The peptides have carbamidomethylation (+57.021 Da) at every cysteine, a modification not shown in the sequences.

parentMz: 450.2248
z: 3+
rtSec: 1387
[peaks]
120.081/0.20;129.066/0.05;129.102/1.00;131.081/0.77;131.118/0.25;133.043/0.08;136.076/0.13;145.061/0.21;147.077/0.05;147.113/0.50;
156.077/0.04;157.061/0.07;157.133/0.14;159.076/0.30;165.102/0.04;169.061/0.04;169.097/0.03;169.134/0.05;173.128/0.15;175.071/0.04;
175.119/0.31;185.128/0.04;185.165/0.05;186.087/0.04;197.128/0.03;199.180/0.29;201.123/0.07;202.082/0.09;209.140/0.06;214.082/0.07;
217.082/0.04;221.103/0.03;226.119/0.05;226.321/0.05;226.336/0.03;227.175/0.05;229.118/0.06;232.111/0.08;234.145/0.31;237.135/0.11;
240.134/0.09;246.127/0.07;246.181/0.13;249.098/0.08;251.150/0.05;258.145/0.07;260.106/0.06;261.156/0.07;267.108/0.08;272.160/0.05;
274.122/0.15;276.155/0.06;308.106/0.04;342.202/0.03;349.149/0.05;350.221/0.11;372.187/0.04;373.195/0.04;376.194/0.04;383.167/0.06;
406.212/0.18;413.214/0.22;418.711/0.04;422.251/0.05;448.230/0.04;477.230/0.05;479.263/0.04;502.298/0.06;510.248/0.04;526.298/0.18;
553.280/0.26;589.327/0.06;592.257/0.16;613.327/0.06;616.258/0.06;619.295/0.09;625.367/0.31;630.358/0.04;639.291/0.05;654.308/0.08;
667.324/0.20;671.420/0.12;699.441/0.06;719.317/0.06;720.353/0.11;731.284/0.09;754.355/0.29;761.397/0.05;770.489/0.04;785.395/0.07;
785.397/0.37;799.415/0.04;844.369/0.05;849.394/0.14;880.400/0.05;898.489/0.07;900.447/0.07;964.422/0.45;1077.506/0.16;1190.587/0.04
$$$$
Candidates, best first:
- SALIDEKDQDSK | confident, 99%
Theoretical neutral mass: 1347.6518 Da
Bonds covered: 9 of 11
From protein: Glutaredoxin-related protein 5, mitochondrial (Glrx5, D4ADD7)
Protein positions: 203-214
Taxon: Rattus norvegicus
Precursor neutral mass: 1347.653 Da
Peak assignments: [(129.102, "y1-H2O"), (131.081, "a2"), (147.113, "y1"), (159.076, "b2"), (234.145, "y2"), (272.160, "b3"), (342.202, "internal-LID"), (372.187, "internal-KDQ"), (477.230, "y4"), (592.257, "y5"), (720.353, "y6"), (849.394, "y7"), (964.422, "y8"), (1077.506, "y9"), (1190.587, "y10")]
Another precursor seems to contribute: GSSNFCVK (2+, m/z 449.71): b2 145.061, y2 246.181, y3 406.212, y4 553.280, y5 667.324, y6 754.355

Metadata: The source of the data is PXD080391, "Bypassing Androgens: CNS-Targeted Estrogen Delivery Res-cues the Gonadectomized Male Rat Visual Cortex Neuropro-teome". Taxonomy: Rattus norvegicus. The sample: strain: Brown Norway; material: visual cortex; treatment: orchiectomy. The digesting enzyme was trypsin. Mass spectrometer: Orbitrap Exploris 480.